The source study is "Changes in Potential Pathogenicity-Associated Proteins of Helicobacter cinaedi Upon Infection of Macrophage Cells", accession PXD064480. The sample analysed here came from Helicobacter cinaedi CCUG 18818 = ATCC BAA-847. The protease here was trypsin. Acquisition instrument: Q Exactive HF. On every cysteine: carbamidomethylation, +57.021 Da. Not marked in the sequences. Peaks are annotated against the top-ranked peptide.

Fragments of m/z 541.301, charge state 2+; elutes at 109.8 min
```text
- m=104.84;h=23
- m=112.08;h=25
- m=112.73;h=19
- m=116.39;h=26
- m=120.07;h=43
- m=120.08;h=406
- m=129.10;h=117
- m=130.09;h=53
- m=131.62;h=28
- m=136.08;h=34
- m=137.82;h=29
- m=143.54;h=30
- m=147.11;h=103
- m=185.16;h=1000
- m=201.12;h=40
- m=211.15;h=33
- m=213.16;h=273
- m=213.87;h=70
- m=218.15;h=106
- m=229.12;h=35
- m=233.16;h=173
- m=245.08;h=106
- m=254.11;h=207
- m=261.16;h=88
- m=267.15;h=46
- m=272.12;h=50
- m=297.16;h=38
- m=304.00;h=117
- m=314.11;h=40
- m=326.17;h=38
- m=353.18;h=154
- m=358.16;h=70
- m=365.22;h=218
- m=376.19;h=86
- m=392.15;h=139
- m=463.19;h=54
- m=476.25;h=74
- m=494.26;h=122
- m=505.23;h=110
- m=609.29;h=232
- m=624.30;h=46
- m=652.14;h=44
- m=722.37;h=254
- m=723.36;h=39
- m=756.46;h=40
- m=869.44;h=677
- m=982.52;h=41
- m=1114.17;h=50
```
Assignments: y1 147.11, y2 218.15, y3 365.22, y4 494.26, y5 609.29, y6 722.37, y7 869.44, y8 982.52, b2 213.16, y1-H2O 129.10, y1-NH3 130.09, y2-NH3 201.12, y4-H2O 476.25, a2 185.16, internal LD 229.12, internal IF-CO 233.16, internal DE 245.08, internal IF 261.16, internal LDE 358.16, internal FLD 376.19, internal DEF 392.15, internal DEFA 463.19, internal FLDE 505.23, Imm-F 120.08
Candidate: VIFLDEFAK
Match probability: 99%
Mods: none
Chemical formula: C53H80N10O14
Theoretical neutral mass: 1080.5855 Da
Cleavages seen: 8 of 8
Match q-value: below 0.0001
Organism: Helicobacter cinaedi
Stretches of unproven order: none